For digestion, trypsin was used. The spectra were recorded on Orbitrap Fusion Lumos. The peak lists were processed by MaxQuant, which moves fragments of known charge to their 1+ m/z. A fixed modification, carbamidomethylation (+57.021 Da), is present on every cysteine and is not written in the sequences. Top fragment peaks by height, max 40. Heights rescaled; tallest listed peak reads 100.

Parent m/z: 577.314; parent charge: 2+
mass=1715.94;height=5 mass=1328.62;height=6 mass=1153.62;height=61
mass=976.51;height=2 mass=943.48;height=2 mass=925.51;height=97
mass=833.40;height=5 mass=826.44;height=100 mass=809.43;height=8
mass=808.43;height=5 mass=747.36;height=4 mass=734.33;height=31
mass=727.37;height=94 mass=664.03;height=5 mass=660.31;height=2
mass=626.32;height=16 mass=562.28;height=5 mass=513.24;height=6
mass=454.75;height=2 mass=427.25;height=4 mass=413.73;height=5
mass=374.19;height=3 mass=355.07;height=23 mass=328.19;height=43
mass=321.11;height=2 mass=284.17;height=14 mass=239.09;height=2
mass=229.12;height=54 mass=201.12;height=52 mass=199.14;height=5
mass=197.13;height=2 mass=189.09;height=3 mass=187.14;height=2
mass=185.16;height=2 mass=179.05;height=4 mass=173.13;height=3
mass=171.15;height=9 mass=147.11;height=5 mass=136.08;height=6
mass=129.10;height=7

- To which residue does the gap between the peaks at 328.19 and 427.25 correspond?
  The residue matching the gap of 99.06 is valine (V), residue mass 99.07.

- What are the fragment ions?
  * 129.10 = y_1-H2O
* 147.11 = y_1
* 171.15 = internal-VV-CO
* 199.14 = internal-VV
* 201.12 = a_2
* 229.12 = b_2
* 284.17 = y_2
* 328.19 = b_3
* 413.73 = y_7++
* 427.25 = b_4
* 513.24 = y_4
* 626.32 = y_5
* 727.37 = y_6
* 808.43 = y_7-H2O
* 826.44 = y_7
* 925.51 = y_8
* 1153.62 = precursor

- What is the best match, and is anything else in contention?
    DIVVTINDHK (prob. 99%)

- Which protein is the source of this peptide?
  Receptor-type tyrosine-protein phosphatase C (Ptprc, P06800), residues 767 to 776 (not unique: other genes encoding it, 1).

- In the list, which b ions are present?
  b2, b3 and b4.

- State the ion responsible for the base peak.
  m/z 826.44 is y_7: the last 7 residues (VTINDHK), charge 1+.

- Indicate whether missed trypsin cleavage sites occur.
  Zero missed sites.